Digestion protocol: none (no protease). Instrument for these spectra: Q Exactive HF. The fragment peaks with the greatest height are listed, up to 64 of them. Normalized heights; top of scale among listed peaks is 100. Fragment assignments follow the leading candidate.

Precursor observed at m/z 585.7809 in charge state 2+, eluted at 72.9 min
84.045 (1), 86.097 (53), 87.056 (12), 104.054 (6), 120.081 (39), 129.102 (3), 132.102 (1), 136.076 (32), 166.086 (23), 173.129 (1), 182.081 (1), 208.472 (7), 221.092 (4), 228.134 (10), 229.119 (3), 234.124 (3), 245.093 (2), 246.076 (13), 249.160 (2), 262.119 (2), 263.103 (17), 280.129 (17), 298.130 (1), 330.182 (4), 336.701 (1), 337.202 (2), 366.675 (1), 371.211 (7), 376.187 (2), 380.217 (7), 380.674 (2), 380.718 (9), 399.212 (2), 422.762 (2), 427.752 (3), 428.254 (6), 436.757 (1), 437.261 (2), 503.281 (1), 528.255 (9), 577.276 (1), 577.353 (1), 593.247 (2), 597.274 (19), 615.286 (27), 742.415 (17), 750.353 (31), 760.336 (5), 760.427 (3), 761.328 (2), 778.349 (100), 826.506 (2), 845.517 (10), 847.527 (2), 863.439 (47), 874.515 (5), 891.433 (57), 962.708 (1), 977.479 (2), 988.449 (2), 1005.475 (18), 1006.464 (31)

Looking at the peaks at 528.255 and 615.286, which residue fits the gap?
The observed gap, 87.031, agrees with the residue mass of serine (S), 87.032.

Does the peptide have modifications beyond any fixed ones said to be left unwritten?
None to report.

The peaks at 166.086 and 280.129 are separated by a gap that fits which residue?
gap=114.043; residue=asparagine (N); residue mass=114.043

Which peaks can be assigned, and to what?
84.045,E-H2O immonium
86.097,L/I immonium
87.056,N immonium
120.081,F immonium
136.076,Y immonium
166.086,y1
228.134,internal LN
262.119,y2-H2O
263.103,y2-NH3
280.129,y2
371.211,a3
376.187,y3-NH3
380.674,b6-H2O++
399.212,b3
528.255,b4
597.274,b5-H2O
615.286,b5
750.353,a6
760.336,b6-H2O
761.328,b6-NH3
778.349,b6
863.439,a7
891.433,b7
977.479,a8
988.449,b8-NH3
1005.475,b8

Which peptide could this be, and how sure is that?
{"RQNESYLNF": "99%"}